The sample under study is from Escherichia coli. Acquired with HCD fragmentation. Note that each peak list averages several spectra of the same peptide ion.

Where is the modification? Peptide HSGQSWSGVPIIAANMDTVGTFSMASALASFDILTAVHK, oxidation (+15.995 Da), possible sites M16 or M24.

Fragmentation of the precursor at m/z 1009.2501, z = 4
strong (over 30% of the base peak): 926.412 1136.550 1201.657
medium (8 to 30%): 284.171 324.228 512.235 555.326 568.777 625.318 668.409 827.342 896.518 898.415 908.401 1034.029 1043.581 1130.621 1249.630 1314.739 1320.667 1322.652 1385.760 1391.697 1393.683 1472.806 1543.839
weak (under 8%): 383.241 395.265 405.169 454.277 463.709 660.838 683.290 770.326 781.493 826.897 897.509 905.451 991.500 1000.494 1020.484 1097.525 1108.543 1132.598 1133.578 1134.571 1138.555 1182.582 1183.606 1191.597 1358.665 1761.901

The modification is placed on M16, which gives HSGQSWSGVPIIAANM(+15.99)DTVGTFSMASALASFDILTAVHK. The ion evidence from b16^2+ at 826.897, y20^2+ at 1034.029 and y23^2+ at 1191.597 matches a modified M16 and not a modification on M24.

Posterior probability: 98%
Identified fragments: [(284.171, "y2"), (324.228, "PII internal"), (383.241, "y3"), (395.265, "PIIA internal"), (405.169, "b8-H2O^2+"), (454.277, "y4"), (463.709, "b9^2+"), (512.235, "b10^2+"), (555.326, "y5"), (568.777, "b11^2+"), (625.318, "b12^2+"), (660.838, "b13^2+"), (668.409, "y6"), (683.290, "b6"), (770.326, "b7"), (781.493, "y7"), (826.897, "b16^2+"), (827.342, "b8"), (896.518, "y8"), (897.509, "y8 isotope"), (898.415, "a9"), (905.451, "y26^3+"), (908.401, "b9-H2O"), (926.412, "b9"), (1034.029, "y20^2+"), (1043.581, "y9"), (1108.543, "a11"), (1130.621, "y10"), (1136.550, "b11"), (1191.597, "y23^2+"), (1201.657, "y11"), (1249.630, "b12"), (1314.739, "y12"), (1320.667, "b13"), (1391.697, "b14"), (1472.806, "y14"), (1543.839, "y15")]